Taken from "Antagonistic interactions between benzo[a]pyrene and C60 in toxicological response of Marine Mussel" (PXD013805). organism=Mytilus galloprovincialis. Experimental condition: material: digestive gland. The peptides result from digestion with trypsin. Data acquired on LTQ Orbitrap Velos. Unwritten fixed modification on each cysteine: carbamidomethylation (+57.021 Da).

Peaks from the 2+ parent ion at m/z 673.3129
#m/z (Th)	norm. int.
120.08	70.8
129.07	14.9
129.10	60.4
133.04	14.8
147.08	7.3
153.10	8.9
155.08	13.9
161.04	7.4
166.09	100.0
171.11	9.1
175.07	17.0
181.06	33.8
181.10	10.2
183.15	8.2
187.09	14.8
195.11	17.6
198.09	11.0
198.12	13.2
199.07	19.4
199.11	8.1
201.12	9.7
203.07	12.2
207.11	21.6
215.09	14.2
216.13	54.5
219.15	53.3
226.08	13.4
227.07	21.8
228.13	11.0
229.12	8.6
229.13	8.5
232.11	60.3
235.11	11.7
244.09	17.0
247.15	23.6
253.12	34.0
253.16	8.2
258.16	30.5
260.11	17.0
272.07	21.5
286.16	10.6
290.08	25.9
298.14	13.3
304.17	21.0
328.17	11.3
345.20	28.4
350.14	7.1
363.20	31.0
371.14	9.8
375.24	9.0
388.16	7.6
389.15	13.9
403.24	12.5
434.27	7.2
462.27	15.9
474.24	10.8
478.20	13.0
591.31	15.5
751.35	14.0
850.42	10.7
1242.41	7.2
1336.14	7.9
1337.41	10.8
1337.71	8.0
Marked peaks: y1 +F = 166.09, y2 +S = 253.12, b2 +SK = 216.13, b3 +F = 363.20, b4 +V = 462.27, b5 +E = 591.31, b6 +C = 751.35, b7 +V = 850.42, y2-H2O = 235.11, y3-H2O = 350.14, y4-H2O = 478.20, b2-H2O = 198.12, b2-NH3 = 199.11, b3-H2O = 345.20, a4 = 434.27, internal VEC-H2O = 371.14, internal KFV = 375.24, internal CVQ = 388.16, internal VEC = 389.15, immonium F = 120.08, immonium C(cam) = 133.04
Proposed peptide: SKFVECVQDSF (0.99)
PTMs: only the fixed ones; Formula: C59H88N14O20S; Theoretical neutral mass: 1344.6020 Da; Matched intensity: 40%; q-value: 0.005; Order not shown by the fragments: S1-K2, Q8-D9